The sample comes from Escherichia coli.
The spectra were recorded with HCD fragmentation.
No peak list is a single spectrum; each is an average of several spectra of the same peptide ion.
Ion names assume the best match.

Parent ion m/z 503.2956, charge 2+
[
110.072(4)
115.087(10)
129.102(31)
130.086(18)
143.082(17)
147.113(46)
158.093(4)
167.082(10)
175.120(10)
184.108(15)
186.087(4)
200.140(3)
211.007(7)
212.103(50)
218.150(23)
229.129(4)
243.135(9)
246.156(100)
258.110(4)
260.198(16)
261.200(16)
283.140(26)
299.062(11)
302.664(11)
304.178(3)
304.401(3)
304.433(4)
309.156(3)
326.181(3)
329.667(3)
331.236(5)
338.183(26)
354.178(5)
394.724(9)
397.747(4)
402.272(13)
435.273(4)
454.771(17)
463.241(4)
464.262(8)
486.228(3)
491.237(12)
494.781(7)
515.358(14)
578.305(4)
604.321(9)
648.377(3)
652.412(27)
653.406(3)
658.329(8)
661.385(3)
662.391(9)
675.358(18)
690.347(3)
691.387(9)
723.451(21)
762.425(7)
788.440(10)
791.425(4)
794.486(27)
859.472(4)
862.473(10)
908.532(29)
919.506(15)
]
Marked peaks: 110.072 H immonium | 115.087 internal-AA-CO | 129.102 y1-H2O | 130.086 y1-NH3 | 143.082 internal-AA | 147.113 y1 | 158.093 internal-NA-CO | 184.108 a2 | 186.087 internal-NA | 200.140 y2-H2O | 212.103 b2 | 218.150 y2 | 283.140 b3 | 302.664 b6++ | 326.181 a4 | 329.667 b7-NH3++ | 331.236 y3 | 338.183 b7++ | 354.178 b4 | 394.724 b8++ | 397.747 y8++ | 402.272 y4 | 435.273 internal-HLAL | 454.771 y9++ | 463.241 a5 | 491.237 b5 | 494.781 prec-NH3++ | 515.358 y5 | 604.321 b6 | 652.412 y6 | 653.406 y6 isotope | 658.329 b7-NH3 | 675.358 b7 | 723.451 y7 | 788.440 b8 | 794.486 y8 | 859.472 b9 | 908.532 y9
Proposed peptides:
#1 PNAAHLALAK (99%)
Elemental formula: C45H76N14O12
Theoretical neutral mass: 1004.5767 Da
Explained intensity: 66%
Taxon: Escherichia coli
Stretches of unproven order: none